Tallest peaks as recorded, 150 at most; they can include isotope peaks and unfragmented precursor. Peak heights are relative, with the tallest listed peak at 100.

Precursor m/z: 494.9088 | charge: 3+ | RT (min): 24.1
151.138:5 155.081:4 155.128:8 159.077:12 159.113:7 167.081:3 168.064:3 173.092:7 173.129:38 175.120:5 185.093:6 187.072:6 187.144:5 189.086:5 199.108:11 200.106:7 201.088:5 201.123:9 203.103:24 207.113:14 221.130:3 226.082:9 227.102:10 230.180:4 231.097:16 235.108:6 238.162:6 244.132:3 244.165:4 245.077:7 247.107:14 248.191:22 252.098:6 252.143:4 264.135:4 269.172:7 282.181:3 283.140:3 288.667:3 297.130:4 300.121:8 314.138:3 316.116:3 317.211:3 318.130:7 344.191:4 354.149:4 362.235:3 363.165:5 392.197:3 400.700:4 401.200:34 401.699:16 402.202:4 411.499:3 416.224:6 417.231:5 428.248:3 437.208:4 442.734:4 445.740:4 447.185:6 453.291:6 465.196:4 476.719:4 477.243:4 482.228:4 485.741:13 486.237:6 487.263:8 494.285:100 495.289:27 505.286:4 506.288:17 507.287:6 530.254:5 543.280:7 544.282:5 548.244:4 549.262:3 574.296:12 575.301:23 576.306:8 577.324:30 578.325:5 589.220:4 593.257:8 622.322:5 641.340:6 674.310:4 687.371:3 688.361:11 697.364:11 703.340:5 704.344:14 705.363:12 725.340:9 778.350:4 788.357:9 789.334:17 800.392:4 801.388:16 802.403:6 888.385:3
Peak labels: 151.138 y1, 248.191 y2, 362.235 y3, 506.288 y5, 577.324 y6, 445.740 y9++, 231.097 b2, 318.130 b3, 465.196 b4, 593.257 b5, 230.180 y2-H2O, 687.371 y7-H2O, 688.361 y7-NH3, 344.191 y7-H2O++, 574.296 y11-H2O++, 300.121 b3-H2O, 447.185 b4-H2O, 888.385 b8-H2O, 203.103 a2, 363.165 SFQ internal, 507.287 y5 M+1, 578.325 y6 M+1
Peptide call: TESFQNAQAGSNPK(+4)
Estimated confidence: 99%
Modified residues: a SILAC label on K14
Formula: C61H91[2H]4N19O24
Theoretical neutral mass: 1481.7048 Da
Precursor mass error: -0.2 ppm
Explained intensity: 23%
From protein: A-kinase anchor protein 1, mitochondrial (AKAP1, Q92667)
Location: 590-603
Measured neutral mass: 1481.705 Da
Residues whose order the peaks leave open: T1-E2, N6-Q8, G10-S11

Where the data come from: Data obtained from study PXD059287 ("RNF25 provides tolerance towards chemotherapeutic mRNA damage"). Organism(s): Homo sapiens. SILAC HAP1 lysates (RIPA, 500 mM NaCl, sonication) pooled 1:1:1, acetone precipitated, trypsin digested; diGly antibody or TiO2 enrichment, SCX fractionation, StageTips; nanoLC C18 55 cm, DDA top15 HCD on Orbitrap. Conditions of this sample: strain: HAP1; material: cells; dose: 5 µM; time: 4 hours; extract: diGly (ubiquitin remnant) peptide enrichment. Protein cleavage by trypsin. Acquired on Q Exactive Plus with HCD.